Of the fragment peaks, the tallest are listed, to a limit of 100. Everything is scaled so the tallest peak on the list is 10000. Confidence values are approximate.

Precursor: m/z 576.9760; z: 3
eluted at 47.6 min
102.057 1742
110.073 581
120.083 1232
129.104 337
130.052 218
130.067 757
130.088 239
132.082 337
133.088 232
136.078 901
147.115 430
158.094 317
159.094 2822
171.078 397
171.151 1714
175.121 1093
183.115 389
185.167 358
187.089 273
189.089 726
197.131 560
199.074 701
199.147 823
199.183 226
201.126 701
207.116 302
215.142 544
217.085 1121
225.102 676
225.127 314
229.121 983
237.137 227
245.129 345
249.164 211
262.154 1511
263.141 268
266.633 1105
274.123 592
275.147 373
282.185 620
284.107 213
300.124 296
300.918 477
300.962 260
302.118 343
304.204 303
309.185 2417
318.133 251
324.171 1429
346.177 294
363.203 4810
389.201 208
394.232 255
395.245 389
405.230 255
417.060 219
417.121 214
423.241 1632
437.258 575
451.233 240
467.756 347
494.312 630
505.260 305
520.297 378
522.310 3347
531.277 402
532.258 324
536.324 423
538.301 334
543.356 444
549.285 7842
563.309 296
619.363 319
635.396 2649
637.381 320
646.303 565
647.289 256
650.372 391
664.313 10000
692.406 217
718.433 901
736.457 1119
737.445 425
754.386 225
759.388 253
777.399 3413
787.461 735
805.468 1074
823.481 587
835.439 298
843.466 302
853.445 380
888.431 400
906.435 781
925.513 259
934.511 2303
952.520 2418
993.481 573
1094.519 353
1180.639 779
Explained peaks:
ion	m/z
immonium E	102.057
immonium H	110.073
y1-NH3	158.094
immonium W	159.094
TS-H2O internal	171.078
a2	171.151
y1	175.121
TS internal	189.089
IT-H2O internal	197.131
SE-H2O internal	199.074
b2	199.147
LD-CO internal	201.126
IT internal	215.142
SE internal	217.085
SH internal	225.102
LD internal	229.121
HV internal	237.137
y2-NH3	245.129
y2	262.154
y4-NH3++	266.633
DW-CO internal	274.123
y4++	275.147
TSE-H2O internal	300.124
DW internal	302.118
TSE internal	318.133
VSH internal	324.171
y3-NH3	346.177
y3	363.203
y6++	389.201
a4	395.245
b4-H2O	405.230
b4	423.241
SHVI internal	437.258
b9-H2O++	467.756
a5	494.312
b5	522.310
y4-H2O	531.277
y4-NH3	532.258
y4	549.285
b6	635.396
y5-H2O	646.303
y5-NH3	647.289
y5	664.313
b7-H2O	718.433
y6-H2O	759.388
y6	777.399
b8-H2O	805.468
b8	823.481
y7-H2O	888.431
y7	906.435
b9-H2O	934.511
b9	952.520
y8	993.481
y9	1094.519
b11	1180.639
Possible identities:
1. VVSHVITSELDWTSR (99%)
Modifications: none; Chemical formula: C76H121N21O25; Precursor mass error: +12.7 ppm; Matched intensity: 78%; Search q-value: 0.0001; Measured neutral mass: 1727.906 Da; Residues the ladder does not order: S3-H4

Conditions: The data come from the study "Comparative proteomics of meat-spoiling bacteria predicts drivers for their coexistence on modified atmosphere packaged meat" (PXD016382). Conditions of this sample: material: bacterial cells; medium: meat simulation medium; time: exponential growth phase. Enzyme: trypsin. Peptides were fragmented with HCD and the spectra were recorded on Q Exactive HF-X.